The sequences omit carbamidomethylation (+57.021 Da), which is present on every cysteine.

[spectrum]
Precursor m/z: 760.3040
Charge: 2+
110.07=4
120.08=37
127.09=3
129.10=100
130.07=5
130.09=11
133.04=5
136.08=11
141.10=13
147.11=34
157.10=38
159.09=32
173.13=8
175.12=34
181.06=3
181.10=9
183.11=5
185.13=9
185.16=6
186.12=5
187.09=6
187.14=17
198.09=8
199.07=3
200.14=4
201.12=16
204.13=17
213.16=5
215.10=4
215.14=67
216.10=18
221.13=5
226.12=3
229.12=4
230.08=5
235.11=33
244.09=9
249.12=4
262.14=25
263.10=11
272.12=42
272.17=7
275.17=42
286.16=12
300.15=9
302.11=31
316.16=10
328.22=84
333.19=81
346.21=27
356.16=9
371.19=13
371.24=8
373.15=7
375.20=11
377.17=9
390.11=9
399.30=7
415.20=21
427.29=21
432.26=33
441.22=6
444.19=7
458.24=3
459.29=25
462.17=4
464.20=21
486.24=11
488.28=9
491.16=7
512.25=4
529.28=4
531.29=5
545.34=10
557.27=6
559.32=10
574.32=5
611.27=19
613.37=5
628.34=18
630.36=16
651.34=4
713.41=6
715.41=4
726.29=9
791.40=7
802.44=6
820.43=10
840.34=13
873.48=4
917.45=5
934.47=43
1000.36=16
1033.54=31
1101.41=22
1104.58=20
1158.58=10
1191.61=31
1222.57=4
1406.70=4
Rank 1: GVDFTCNDFSDDK, firm, 99%
Calculated monoisotopic mass: 1518.5933 Da
Precursor mass error: +0.1 ppm
Bonds covered: 11 of 12
Order not shown by the fragments: G1-V2
Assigned peaks: 120.08 [immonium F], 129.10 [a2], 130.09 [y1-NH3], 133.04 [immonium C(cam)], 147.11 [y1], 157.10 [b2], 262.14 [y2], 272.12 [b3], 377.17 [y3], 390.11 [int(CND)], 464.20 [y4], 491.16 [int(TCND)], 611.27 [y5], 726.29 [y6], 840.34 [y7], 1000.36 [y8], 1101.41 [y9]

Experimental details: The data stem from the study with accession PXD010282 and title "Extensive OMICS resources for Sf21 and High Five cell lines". The study covers Spodoptera frugiperda and Trichoplusia ni. Sample conditions: strain: Sf21; material: cells; extract: tryptic peptides, high pH reversed-phase prefractionated; method: MaxQuant Andromeda peak list, HCD FTMS. Proteins were proteolysed with trypsin. Peaks come from MaxQuant's processed lists, in which most multiply charged fragments are given as 1+.